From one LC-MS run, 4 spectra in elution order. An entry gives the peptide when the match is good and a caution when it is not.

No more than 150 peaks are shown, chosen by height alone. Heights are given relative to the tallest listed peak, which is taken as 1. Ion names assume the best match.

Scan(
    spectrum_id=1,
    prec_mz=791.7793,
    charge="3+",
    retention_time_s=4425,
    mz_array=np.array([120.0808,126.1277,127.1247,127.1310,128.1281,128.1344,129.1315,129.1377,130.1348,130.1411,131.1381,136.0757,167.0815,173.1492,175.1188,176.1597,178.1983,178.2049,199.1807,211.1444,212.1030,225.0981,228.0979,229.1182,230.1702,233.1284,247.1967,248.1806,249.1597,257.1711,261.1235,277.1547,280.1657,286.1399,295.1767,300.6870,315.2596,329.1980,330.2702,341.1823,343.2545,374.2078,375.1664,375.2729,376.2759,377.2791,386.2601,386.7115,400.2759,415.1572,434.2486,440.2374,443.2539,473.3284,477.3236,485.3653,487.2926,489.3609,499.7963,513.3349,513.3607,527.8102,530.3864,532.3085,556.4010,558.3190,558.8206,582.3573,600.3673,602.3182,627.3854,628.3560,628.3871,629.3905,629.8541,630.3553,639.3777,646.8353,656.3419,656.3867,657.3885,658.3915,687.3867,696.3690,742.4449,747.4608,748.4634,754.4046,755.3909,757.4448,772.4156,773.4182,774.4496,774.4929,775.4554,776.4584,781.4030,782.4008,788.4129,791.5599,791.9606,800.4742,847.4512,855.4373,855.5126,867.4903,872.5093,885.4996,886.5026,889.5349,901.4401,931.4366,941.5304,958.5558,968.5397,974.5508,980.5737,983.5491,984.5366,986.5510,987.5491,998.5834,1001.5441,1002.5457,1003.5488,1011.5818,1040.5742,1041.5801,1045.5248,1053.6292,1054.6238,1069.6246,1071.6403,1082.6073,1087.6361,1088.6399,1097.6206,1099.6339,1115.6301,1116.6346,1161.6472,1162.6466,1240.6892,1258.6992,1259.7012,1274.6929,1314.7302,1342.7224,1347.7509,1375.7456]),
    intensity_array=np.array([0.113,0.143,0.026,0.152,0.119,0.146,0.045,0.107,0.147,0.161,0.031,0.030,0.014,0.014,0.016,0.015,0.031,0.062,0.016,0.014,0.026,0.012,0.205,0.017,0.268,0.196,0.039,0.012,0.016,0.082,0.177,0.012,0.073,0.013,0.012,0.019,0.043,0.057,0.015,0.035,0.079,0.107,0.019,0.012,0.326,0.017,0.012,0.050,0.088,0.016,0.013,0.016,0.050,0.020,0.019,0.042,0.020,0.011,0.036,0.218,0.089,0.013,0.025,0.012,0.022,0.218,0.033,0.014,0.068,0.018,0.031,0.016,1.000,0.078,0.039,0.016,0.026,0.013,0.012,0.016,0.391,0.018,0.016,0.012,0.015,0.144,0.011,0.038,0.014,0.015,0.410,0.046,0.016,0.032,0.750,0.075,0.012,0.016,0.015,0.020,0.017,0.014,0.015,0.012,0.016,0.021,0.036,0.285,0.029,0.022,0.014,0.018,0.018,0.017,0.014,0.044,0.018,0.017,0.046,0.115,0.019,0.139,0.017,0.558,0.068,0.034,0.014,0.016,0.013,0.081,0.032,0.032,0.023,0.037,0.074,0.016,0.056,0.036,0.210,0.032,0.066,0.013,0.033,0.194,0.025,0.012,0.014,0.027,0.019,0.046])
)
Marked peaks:
ion	m/z
y1 +K(tmt)	376.2759
y2 +H	513.3349
y2^2+	257.1711
y3 +S	600.3673
y3^2+	300.6870
y4 +G	657.3885
y4^2+	329.1980
y5 +D	772.4156
y5^2+	386.7115
y6 +I	885.4996
y6^2+	443.2539
y7 +L	998.5834
y7^2+	499.7963
y8 +Y	1161.6472
y9 +P	1258.6992
y9^2+	629.8541
b1 +(tmt)-L	343.2545
b2 +G	400.2759
b3 +L	513.3607
b4 +D	628.3871
b5 +F	775.4554
b7 +P(ox)N	1002.5457
b8 +L	1115.6301
b10 +PY	1375.7456
y3-18	582.3573
y4-18	639.3777
y5-18	754.4046
y5-17	755.3909
y6-18	867.4903
y6-18^2+	434.2486
y7-18	980.5737
y9-18	1240.6892
b5-18	757.4448
b7-18	984.5366
b8-18	1097.6206
a1	315.2596
a3	485.3653
a5	747.4608
a7	974.5508
a8	1087.6361
a10	1347.7509
internal-LP	211.1444
internal-SH	225.0981
internal-P(ox)N	228.0979
internal-LD	229.1182
internal-FP(ox)-28	233.1284
internal-YL-28	249.1597
internal-FP(ox)	261.1235
internal-YL	277.1547
internal-GLD	286.1399
internal-P(ox)NL	341.1823
internal-LPY	374.2078
internal-FP(ox)N	375.1664
internal-LPYL	487.2926
internal-PYLID	602.3182
Imm-F	120.0808
Imm-Y	136.0757
tag ion	230.1702
reporter	126.1277
reporter	127.1247
reporter	127.1310
reporter	128.1281
reporter	128.1344
reporter	129.1315
reporter	129.1377
reporter	130.1348
reporter	130.1411
reporter	131.1381
y1 isotope	377.2791
b4 isotope	629.3905
y9^2+ isotope	630.3553
y4 isotope	658.3915
a5 isotope	748.4634
y5 isotope	773.4182
b5 isotope	776.4584
y6 isotope	886.5026
b7 isotope	1003.5488
a8 isotope	1088.6399
b8 isotope	1116.6346
y8 isotope	1162.6466
y9 isotope	1259.7012
Proposed peptide: (tmt)-LGLDFP(ox)NLPYLIDGSHK(tmt)
Confidence: 60%
Runners-up: nothing close

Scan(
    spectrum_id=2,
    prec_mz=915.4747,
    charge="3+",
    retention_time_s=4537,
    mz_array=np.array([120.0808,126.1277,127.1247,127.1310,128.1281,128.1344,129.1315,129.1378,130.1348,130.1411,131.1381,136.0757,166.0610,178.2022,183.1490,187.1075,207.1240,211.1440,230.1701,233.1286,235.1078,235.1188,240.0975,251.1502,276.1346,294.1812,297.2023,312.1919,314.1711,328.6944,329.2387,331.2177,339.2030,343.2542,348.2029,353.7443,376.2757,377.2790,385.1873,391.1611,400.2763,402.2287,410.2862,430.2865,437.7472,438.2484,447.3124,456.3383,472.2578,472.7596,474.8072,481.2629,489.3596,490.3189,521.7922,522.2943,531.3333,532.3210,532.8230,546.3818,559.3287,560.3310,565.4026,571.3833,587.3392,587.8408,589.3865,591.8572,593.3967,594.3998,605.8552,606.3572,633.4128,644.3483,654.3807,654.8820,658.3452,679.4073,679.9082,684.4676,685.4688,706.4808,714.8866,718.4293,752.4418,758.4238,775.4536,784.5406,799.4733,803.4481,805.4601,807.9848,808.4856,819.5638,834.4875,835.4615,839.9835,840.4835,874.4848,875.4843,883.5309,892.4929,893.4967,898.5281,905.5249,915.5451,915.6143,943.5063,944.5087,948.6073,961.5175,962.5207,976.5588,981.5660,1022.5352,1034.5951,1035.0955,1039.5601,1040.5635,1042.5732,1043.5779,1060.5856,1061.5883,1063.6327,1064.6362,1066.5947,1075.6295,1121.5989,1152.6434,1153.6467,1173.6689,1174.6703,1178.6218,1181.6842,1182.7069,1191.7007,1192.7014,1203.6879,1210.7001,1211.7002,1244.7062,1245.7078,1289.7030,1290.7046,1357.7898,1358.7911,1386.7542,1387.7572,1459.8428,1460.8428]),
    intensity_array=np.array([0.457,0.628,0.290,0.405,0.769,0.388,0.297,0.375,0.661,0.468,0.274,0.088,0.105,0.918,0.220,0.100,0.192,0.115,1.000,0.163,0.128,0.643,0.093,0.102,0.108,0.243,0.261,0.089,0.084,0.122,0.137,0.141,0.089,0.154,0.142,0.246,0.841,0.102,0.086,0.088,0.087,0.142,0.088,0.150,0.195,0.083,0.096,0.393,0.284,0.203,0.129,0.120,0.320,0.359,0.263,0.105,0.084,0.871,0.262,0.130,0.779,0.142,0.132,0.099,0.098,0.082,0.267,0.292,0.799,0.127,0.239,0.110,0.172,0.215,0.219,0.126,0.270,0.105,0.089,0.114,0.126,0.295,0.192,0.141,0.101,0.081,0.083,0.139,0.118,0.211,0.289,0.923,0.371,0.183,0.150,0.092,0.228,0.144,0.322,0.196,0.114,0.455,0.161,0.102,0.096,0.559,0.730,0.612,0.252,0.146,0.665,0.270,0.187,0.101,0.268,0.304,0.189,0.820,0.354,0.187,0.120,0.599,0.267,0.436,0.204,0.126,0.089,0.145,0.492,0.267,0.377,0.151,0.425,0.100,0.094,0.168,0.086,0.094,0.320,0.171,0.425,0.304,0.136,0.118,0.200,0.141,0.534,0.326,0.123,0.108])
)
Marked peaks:
ion	m/z
y1 +K(tmt)	376.2757
y3 +MF	654.3807
y10^2+	714.8866
b1 +(tmt)-L	343.2542
b2 +S	430.2865
b6	874.4848
b7 +S	961.5175
b7-18	943.5063
Imm-F	120.0808
Imm-Y	136.0757
tag ion	230.1701
reporter	126.1277
reporter	127.1247
reporter	127.1310
reporter	128.1281
reporter	128.1344
reporter	129.1315
reporter	129.1378
reporter	130.1348
reporter	130.1411
reporter	131.1381
y1 isotope	377.2790
b6 isotope	875.4843
b7-18 isotope	944.5087
b7 isotope	962.5207
Proposed peptide: (tmt)-LSPPYSSPQEFAQ(deam)DVGRMFK(tmt) as its M+1 isotope
Confidence: 60%
Runners-up: nothing close

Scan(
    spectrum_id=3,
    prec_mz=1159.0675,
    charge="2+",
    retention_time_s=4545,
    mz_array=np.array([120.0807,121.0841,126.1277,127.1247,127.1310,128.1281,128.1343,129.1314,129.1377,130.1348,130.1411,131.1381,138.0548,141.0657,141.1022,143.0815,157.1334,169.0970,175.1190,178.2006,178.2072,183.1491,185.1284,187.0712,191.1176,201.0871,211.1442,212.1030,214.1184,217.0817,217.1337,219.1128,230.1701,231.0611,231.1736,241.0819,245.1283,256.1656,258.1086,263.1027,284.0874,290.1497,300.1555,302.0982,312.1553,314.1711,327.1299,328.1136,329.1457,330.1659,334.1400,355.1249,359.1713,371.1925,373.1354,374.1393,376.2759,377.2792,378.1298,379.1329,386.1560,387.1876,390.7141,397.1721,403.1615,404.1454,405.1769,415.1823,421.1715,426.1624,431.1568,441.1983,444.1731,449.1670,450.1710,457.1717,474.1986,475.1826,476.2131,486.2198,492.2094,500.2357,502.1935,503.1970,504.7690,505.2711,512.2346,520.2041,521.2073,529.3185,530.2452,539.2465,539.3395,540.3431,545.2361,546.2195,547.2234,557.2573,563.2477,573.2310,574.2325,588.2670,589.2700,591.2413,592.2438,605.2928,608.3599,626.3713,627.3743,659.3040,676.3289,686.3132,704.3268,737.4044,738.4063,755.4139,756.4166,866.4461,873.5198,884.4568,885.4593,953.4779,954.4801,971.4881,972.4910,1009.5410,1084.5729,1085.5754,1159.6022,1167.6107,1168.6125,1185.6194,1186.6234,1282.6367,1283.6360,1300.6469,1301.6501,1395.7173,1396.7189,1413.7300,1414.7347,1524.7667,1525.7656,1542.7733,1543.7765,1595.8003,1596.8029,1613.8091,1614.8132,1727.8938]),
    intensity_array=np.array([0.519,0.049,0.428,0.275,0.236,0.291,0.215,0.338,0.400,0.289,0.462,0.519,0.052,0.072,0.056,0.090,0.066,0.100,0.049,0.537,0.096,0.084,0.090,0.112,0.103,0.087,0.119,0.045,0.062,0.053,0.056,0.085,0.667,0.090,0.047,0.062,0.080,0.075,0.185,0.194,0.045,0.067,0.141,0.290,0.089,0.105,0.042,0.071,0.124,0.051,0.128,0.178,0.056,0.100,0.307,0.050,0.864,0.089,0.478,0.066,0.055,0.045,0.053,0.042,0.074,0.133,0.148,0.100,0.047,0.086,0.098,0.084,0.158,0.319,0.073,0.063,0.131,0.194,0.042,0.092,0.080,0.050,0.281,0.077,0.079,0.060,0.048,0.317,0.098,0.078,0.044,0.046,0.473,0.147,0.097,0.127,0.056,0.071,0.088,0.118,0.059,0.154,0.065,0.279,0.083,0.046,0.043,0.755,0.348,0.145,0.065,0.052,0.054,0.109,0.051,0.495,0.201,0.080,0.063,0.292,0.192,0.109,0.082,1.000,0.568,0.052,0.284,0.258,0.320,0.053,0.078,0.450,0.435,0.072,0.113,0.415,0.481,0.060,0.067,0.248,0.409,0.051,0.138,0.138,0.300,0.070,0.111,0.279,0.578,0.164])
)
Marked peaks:
ion	m/z
y1 +K(tmt)	376.2759
y2 +Y	539.3395
y3 +S	626.3713
y4 +E	755.4139
y5 +E	884.4568
y6 +S	971.4881
y7 +L	1084.5729
y8 +T	1185.6194
y9 +D	1300.6469
y10 +L	1413.7300
y11 +E	1542.7733
y12 +A	1613.8091
b2 +AA	143.0815
b3 +F	290.1497
b4 +D	405.1769
b5 +D	520.2041
b6 +A	591.2413
b7 +I	704.3268
y3-18	608.3599
y4-18	737.4044
y5-18	866.4461
y6-18	953.4779
y8-18	1167.6107
y9-18	1282.6367
y10-18	1395.7173
y11-18	1524.7667
y12-18	1595.8003
b5-18	502.1935
b6-18	573.2310
b7-18	686.3132
a5	492.2094
a6	563.2477
a7	676.3289
internal-AI-28	157.1334
internal-AI	185.1284
internal-DA	187.0712
internal-AF-28	191.1176
internal-AE	201.0871
internal-DT	217.0817
internal-AF	219.1128
internal-DD	231.0611
internal-AIA	256.1656
internal-FD	263.1027
internal-DAI	300.1555
internal-DDA	302.0982
internal-LDT-18	312.1553
internal-IAE	314.1711
internal-LDT	330.1659
internal-AFD	334.1400
internal-DAIA	371.1925
internal-FDD	378.1298
internal-DDAI	415.1823
internal-AFDD	449.1670
Imm-F	120.0807
tag ion	230.1701
reporter	126.1277
reporter	127.1247
reporter	127.1310
reporter	128.1281
reporter	128.1343
reporter	129.1314
reporter	129.1377
reporter	130.1348
reporter	130.1411
reporter	131.1381
Imm-F isotope	121.0841
tag ion isotope	231.1736
y1 isotope	377.2792
internal-FDD isotope	379.1329
internal-AFDD isotope	450.1710
b5-18 isotope	503.1970
b5 isotope	521.2073
y2 isotope	540.3431
b6-18 isotope	574.2325
b6 isotope	592.2438
y3 isotope	627.3743
y4-18 isotope	738.4063
y4 isotope	756.4166
y5 isotope	885.4593
y6-18 isotope	954.4801
y6 isotope	972.4910
y7 isotope	1085.5754
y8 isotope	1186.6234
y9 isotope	1301.6501
y10-18 isotope	1396.7189
y10 isotope	1414.7347
y12-18 isotope	1596.8029
Proposed peptide: AAFDDAIAELDTLSEESYK(tmt)
Confidence: 99%
Runners-up: nothing close

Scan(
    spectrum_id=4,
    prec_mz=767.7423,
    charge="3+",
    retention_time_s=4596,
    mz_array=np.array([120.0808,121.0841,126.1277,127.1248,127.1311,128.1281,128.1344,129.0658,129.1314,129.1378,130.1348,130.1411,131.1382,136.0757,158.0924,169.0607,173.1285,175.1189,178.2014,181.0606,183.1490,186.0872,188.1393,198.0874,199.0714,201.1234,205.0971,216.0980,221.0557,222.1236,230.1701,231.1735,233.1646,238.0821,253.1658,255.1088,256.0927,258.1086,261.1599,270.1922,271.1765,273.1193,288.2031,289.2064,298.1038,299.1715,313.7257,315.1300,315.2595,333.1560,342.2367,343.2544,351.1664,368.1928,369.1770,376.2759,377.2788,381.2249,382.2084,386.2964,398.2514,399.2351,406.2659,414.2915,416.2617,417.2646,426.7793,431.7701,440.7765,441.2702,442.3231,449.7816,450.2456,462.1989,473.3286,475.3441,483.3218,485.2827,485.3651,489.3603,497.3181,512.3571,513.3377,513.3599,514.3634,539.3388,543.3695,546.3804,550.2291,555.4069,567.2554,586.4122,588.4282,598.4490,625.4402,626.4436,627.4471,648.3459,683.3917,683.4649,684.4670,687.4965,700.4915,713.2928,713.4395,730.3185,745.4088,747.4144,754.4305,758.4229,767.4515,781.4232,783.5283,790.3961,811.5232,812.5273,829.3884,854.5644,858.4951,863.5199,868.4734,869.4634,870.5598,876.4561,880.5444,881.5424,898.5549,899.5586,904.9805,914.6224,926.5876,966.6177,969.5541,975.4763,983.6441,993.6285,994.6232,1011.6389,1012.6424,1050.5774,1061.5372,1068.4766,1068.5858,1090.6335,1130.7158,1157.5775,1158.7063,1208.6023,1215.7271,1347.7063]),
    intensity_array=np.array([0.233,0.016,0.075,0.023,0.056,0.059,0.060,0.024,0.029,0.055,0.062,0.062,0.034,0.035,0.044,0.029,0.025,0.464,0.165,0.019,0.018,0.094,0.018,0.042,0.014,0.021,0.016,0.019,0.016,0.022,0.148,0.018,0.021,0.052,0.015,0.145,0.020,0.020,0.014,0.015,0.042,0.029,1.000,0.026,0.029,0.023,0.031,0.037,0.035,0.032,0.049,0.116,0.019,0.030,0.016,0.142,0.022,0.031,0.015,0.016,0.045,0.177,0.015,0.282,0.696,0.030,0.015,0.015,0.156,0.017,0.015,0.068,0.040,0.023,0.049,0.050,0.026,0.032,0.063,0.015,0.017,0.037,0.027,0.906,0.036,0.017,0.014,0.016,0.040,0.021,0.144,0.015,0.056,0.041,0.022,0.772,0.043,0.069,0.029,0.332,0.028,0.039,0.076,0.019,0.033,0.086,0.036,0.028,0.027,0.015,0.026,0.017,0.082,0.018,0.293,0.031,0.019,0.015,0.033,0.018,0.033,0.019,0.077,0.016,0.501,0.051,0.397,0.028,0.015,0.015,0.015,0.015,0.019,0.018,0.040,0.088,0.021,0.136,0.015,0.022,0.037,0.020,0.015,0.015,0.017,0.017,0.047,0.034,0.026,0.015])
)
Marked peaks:
ion	m/z
y1 +R	175.1189
y2 +L	288.2031
y3 +Q	416.2617
y4 +C(triox)	567.2554
y5 +Y	730.3185
y6 +V	829.3884
b1 +(tmt)-I	343.2544
b2 +A	414.2915
b3 +V	513.3599
b4 +I	626.4436
b5 +G	683.4649
b6 +Q	811.5232
b7 +S	898.5549
b8 +L	1011.6389
b9 +F	1158.7063
b10 +G	1215.7271
y1-17	158.0924
y2-18	270.1922
y2-17	271.1765
y3-18	398.2514
y3-17	399.2351
y4-17	550.2291
y5-17	713.2928
y8-18	1068.4766
b7-18	880.5444
b8-18	993.6285
a1	315.2595
a2	386.2964
a3	485.3651
a4	598.4490
a6	783.5283
a7	870.5598
a8	983.6441
a9	1130.7158
internal-SL-28	173.1285
internal-GQ	186.0872
internal-QS-18	198.0874
internal-SL	201.1234
internal-FG	205.0971
internal-QS	216.0980
internal-LF-28	233.1646
internal-GQS-18	255.1088
internal-QE	258.1086
internal-LF	261.1599
internal-GQS	273.1193
internal-IGQ	299.1715
internal-GQE	315.1300
internal-FGQ	333.1560
internal-FGQE	462.1989
Imm-F	120.0808
Imm-Y	136.0757
tag ion	230.1701
reporter	126.1277
reporter	127.1248
reporter	127.1311
reporter	128.1281
reporter	128.1344
reporter	129.1314
reporter	129.1378
reporter	130.1348
reporter	130.1411
reporter	131.1382
Imm-F isotope	121.0841
tag ion isotope	231.1735
y2 isotope	289.2064
y3 isotope	417.2646
b3 isotope	514.3634
b4 isotope	627.4471
b5 isotope	684.4670
b6 isotope	812.5273
b7-18 isotope	881.5424
b7 isotope	899.5586
b8-18 isotope	994.6232
b8 isotope	1012.6424
Proposed peptide: (tmt)-IAVIGQSLFGQEVYC(triox)QLR
Confidence: 90%
Runners-up: nothing close

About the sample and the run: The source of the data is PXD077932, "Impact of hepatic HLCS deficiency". The sample derives from Mus musculus. Conditions of this sample: run type: fraction series; material: liver; genotype: Hlcs floxed; time: 24 h fasted; tmt mix: eGFP-injected control and iCre-injected Hlcs liver knockout; fraction: 12. Digestion enzyme: trypsin. Instrument used: Orbitrap Fusion Lumos. Fragmentation used: HCD.